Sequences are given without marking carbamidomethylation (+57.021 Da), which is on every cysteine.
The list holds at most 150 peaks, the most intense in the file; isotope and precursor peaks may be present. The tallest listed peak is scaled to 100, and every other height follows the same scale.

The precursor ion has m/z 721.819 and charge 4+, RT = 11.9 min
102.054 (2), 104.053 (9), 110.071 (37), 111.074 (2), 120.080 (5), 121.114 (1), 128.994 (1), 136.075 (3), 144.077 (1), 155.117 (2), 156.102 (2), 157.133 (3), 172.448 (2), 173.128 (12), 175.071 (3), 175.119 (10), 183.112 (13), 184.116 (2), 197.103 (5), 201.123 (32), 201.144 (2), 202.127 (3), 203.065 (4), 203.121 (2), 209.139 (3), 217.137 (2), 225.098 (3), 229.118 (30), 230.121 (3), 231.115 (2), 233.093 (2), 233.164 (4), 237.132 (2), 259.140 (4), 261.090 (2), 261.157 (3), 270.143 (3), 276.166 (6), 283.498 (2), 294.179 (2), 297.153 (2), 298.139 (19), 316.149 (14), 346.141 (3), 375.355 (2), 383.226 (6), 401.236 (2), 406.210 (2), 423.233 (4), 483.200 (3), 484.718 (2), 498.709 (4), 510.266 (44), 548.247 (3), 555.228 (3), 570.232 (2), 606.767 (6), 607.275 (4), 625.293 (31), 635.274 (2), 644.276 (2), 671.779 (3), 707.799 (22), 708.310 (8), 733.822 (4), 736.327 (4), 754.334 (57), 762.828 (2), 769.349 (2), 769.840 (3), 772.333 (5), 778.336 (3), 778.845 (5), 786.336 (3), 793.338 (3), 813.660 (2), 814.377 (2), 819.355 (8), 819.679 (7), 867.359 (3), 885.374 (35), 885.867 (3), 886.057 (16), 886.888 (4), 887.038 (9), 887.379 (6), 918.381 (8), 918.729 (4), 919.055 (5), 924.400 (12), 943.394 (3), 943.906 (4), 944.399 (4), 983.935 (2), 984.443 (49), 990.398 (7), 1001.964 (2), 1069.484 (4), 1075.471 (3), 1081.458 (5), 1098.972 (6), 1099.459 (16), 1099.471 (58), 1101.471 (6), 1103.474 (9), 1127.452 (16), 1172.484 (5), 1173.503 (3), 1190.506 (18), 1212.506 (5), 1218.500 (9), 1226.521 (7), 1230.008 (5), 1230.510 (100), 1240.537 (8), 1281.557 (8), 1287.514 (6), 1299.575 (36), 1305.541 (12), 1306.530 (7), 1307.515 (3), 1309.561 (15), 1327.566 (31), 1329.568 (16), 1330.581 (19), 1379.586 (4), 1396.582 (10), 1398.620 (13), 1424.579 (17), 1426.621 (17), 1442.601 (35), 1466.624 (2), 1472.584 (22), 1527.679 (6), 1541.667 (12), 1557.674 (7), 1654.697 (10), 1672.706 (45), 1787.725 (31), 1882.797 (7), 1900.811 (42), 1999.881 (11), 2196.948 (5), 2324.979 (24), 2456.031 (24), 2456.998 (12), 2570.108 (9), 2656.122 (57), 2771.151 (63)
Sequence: IDSLMENDREQSHVMDVMEDSFTR
Est. probability: 0.99
Modified residues: none | Elemental formula: C117H186N34O45S3 | Theoretical neutral mass: 2883.2473 Da | Measured neutral mass: 2883.247 Da
Matched peaks:
  1230.510 y10
  2771.151 y23
  1099.471 y9
  754.334 y6
  2656.122 y22
  984.443 y8
  510.266 y4
  1900.811 b16
  110.071 H immonium
  885.374 y7
  201.123 a2
  625.293 y5
  229.118 b2
  2324.979 y19
  2456.031 y20
  1330.581 y11 isotope
  298.139 b3-18
  1329.568 y11
  886.057 y22^3+
  316.149 b3
  924.400 y23^3+
  1999.881 b17
  175.119 y1
  104.053 M immonium
  918.381 b8
  1882.797 b16-18
  276.166 y2
  1081.458 y9-18
  197.103 internal SH-28
  1212.506 y10-18
  120.080 F immonium
  423.233 y3
  733.822 y12^2+
  736.327 y6-18
  259.140 y2-17
  203.065 internal DS
  786.336 b7-17
  202.127 a2 isotope
  867.359 y7-18
  483.200 internal HVMD
  778.336 b13^2+
  209.139 internal HV-28
  225.098 internal SH
  230.121 b2 isotope
  175.071 internal DS-28
  346.141 internal VMD
  233.093 internal ME-28
  983.935 y16^2+
  203.121 internal VM-28
  1466.624 y12
  102.054 E immonium
  111.074 H immonium isotope
  261.090 internal ME
  237.132 internal HV
  231.115 internal VM
  406.210 y3-17

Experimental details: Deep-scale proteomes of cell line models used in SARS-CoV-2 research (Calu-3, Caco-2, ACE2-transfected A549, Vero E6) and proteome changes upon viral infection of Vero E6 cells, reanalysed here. Digestion was done with trypsin. For these measurements the instrument was Orbitrap Fusion Lumos.